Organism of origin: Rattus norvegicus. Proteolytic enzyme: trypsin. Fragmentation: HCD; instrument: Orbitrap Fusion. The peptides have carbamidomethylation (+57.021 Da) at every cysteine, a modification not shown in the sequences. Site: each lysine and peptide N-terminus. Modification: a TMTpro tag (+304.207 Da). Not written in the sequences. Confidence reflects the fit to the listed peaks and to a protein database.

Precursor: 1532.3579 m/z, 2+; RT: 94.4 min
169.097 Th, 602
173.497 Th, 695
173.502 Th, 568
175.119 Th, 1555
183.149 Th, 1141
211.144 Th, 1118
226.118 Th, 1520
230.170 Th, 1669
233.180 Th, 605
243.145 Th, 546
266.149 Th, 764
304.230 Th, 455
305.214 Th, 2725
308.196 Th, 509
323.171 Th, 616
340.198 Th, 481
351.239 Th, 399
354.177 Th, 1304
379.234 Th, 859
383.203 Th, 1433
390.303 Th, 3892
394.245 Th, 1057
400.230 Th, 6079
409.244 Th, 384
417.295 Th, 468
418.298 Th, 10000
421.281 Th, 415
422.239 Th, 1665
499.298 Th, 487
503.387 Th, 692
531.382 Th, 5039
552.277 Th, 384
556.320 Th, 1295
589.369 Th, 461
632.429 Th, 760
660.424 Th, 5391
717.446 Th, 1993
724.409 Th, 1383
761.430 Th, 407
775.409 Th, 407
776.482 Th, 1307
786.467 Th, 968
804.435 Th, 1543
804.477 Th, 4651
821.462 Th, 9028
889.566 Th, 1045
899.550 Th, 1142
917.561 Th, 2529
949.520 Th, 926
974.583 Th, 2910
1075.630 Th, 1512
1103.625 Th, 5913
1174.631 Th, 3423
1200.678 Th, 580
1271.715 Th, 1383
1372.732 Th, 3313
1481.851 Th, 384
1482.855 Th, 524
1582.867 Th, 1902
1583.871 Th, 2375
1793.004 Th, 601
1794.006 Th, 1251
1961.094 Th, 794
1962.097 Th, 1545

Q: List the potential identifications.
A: LLEGSLGEPAPLPLPTPQQPPAGVPQR - 0.99

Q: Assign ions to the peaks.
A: 418.298 [b1], 821.462 [y8], 400.230 [y3], 1103.625 [b8], 660.424 [b3], 531.382 [b2], 804.477 [b5], 390.303 [a1], 1174.631 [y11], 1372.732 [y13], 974.583 [b7], 305.214 [intact tag], 917.561 [b6], 1583.871 [y15 iso1], 717.446 [b4], 1582.867 [y15], 422.239 [internal PPAGV], 175.119 [y1], 1962.097 [y19 iso1], 804.435 [y8-17], 226.118 [internal PQ], 1075.630 [a8], 383.203 [y3-17], 724.409 [y7], 1271.715 [b10], 776.482 [a5], 354.177 [internal PQQ], 556.320 [y5], 1794.006 [y17 iso1], 899.550 [b6-18], 183.149 [internal PL-28], 211.144 [internal PL], 889.566 [a6], 786.467 [b5-18], 949.520 [y9], 379.234 [internal PAPL], 1961.094 [y19], 266.149 [internal PAP], 632.429 [a3], 503.387 [a2], 323.171 [internal QPP], 169.097 [internal PA], 1793.004 [y17], 1200.678 [b9], 1482.855 [b12 iso1], 308.196 [internal PLP], 499.298 [y4], 589.369 [internal PAPLPL], 421.281 [internal PLPL], 1481.851 [b12], 409.244 [internal PLPT], 552.277 [internal PTPQQ]

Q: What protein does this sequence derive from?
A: RCG25274, isoform CRA_a (Bsn, A6I338), residues 517 to 543.

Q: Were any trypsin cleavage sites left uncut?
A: It has none.

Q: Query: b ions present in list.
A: b1, b2, b3, b4, b5, b6, b7, b8, b9, b10 and b12.